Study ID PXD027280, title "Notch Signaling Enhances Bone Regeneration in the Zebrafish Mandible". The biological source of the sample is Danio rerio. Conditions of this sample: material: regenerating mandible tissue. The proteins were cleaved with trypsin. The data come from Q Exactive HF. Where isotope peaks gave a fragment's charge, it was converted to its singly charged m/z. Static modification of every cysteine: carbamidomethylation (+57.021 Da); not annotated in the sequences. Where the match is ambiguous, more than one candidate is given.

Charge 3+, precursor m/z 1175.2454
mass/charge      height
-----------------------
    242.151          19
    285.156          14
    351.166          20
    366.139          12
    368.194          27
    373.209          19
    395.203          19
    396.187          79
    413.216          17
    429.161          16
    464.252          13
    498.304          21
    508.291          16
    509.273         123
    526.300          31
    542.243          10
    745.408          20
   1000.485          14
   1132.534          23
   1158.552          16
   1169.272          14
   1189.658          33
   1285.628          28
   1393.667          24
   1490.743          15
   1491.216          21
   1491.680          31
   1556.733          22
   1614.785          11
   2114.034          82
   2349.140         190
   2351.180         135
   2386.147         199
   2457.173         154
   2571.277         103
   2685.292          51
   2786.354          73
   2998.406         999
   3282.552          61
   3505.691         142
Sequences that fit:
* QLGNLPDTDLAGNTPLELTAEIDEEEGPRPYR (strong)
Mods: none
Chemical formula: C151H239N41O56
Calculated mass: 3522.7114 Da
Explained intensity: 73%
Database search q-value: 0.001
Protein: Leucine-rich repeat-containing 17 (lrrc17, F1R0N0)
Residues: 393-424
Taxon: Danio rerio
Neutral mass: 3522.714 Da
Residues whose order the peaks leave open: Q1-L2, G3-N4, P6-D7, G12-T14, P15-D23, G27-R32
Annotation:
745.41	y6
373.21	y6++
1132.53	y9
2114.03	y18
2386.15	y21
2457.17	y22
1285.63	y23++
2685.29	y24
2786.35	y25
1393.67	y25++
2998.41	y27
3282.55	y30
242.15	b2
413.22	b4
526.30	b5
1000.49	y17-NH3++
1491.22	y27-NH3++
395.20	b4-H2O
396.19	b4-NH3
508.29	b5-H2O
509.27	b5-NH3
498.30	a5
285.16	internal LGN
429.16	internal PDTD
542.24	internal PDTDL